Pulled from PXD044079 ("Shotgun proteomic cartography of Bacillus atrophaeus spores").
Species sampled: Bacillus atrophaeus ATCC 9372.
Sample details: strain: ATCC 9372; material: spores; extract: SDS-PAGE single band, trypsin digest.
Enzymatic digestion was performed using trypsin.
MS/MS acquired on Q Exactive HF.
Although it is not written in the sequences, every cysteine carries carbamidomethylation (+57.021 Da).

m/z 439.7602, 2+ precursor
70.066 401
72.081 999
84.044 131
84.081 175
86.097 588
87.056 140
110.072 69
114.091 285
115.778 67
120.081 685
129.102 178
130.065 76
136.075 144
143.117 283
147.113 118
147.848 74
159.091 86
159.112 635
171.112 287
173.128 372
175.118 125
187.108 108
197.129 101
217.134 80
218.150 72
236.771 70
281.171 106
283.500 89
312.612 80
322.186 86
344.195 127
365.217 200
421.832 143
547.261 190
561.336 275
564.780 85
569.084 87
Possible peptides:
1. VAFPVFAK - 99%
Modified residues: none | Molecular formula: C45H67N9O9 | Calculated mass: 877.5062 Da | Error: -0.4 ppm | Share of listed intensity explained: 51% | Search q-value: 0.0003 | Source protein: Colanic acid exporter (BATR1942_15695, A0ABN3ZG66) | Position in protein: 268-275 | Precursor neutral mass: 877.506 Da | Order taken from the database: V1-A2, P4-V5
Fragment ions: 72.081 (immonium V), 120.081 (immonium F), 70.066 (immonium P), 171.112 (b2), 143.117 (a2), 561.336 (y5), 365.217 (y3), 129.102 (y1-H2O), 84.081 (immonium K-NH3), 344.195 (internal FPV), 147.113 (y1), 281.171 (y5 2+), 197.129 (internal PV), 218.150 (y2)